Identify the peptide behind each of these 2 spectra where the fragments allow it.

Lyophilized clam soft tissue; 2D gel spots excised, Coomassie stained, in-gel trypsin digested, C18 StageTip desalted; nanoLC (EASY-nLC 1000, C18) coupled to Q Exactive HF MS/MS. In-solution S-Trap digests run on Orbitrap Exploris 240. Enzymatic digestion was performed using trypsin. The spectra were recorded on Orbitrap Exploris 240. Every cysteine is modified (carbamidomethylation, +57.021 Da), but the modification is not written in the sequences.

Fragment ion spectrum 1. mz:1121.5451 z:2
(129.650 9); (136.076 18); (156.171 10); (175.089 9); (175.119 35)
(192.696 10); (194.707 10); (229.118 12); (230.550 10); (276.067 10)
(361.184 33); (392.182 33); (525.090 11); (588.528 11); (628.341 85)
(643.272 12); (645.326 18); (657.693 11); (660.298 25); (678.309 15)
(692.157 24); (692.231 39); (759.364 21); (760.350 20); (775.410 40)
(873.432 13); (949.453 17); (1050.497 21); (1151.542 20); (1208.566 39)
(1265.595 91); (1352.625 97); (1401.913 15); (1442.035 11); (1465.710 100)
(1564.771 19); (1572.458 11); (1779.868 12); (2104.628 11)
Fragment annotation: no assignments
Best match: no confident match

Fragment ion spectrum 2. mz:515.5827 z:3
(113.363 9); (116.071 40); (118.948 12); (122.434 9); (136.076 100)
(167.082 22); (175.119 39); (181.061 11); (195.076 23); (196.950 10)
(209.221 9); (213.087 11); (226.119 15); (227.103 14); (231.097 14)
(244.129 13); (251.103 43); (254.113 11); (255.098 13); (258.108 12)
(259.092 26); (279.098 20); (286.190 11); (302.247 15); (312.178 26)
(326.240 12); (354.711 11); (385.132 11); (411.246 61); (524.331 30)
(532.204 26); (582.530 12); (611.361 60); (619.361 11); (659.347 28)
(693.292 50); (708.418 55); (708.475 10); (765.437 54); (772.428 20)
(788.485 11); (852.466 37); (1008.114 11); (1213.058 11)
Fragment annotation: no assignments
Best match: unassigned